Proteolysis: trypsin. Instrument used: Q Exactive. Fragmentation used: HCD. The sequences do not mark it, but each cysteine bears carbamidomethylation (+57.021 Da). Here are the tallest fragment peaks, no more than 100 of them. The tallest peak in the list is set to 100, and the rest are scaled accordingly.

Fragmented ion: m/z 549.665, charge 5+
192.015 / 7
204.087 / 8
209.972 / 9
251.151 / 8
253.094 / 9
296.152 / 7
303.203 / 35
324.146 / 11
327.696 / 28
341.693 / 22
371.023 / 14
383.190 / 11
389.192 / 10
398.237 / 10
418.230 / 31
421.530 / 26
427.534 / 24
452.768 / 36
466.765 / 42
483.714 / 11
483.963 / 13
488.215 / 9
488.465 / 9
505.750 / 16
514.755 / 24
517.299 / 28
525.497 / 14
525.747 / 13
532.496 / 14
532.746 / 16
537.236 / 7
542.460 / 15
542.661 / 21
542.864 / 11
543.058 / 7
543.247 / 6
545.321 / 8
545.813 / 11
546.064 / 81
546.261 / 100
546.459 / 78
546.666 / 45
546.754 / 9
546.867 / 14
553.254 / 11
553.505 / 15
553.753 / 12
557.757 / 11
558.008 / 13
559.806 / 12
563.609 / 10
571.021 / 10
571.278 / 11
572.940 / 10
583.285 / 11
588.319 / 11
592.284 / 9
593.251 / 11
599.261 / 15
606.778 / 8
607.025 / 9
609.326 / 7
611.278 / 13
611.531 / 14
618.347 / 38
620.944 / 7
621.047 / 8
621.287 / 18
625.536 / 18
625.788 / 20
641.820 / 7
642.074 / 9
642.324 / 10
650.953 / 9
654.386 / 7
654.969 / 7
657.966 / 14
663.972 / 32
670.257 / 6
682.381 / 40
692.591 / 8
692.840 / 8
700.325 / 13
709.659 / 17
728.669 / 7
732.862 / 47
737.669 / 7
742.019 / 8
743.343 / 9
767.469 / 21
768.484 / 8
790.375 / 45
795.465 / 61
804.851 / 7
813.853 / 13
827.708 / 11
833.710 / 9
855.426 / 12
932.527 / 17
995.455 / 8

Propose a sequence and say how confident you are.
LRQFHLHWGSSDDHGSEHTVDGVK (confidence 0.99)

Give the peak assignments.
251.151 = int HL; 253.094 = int DH; 296.152 = int HW-CO; 303.203 = y3+; 324.146 = int HW; 341.693 = b5++; 389.192 = y11+++; 398.237 = b6++; 418.230 = y4+; 427.534 = y12+++; 466.765 = b7++; 505.750 = y10-H2O++; 514.755 = y10++; 517.299 = y5+; 545.321 = b4+; 546.064 = precursor-H2O^5; 546.261 = precursor-NH3^5; 546.459 = precursor-NH3^5 13C; 559.806 = b8++; 572.940 = b14+++; 583.285 = y11++; 588.319 = b9++; 618.347 = y6+; 654.386 = a5+; 663.972 = b17+++; 682.381 = b5+; 709.659 = b18+++; 732.862 = b12++; 743.343 = b19+++; 767.469 = a6+; 790.375 = b13++; 795.465 = b6+; 804.851 = y16-H2O++; 813.853 = y16++; 833.710 = b22+++; 932.527 = b7+; 995.455 = b17++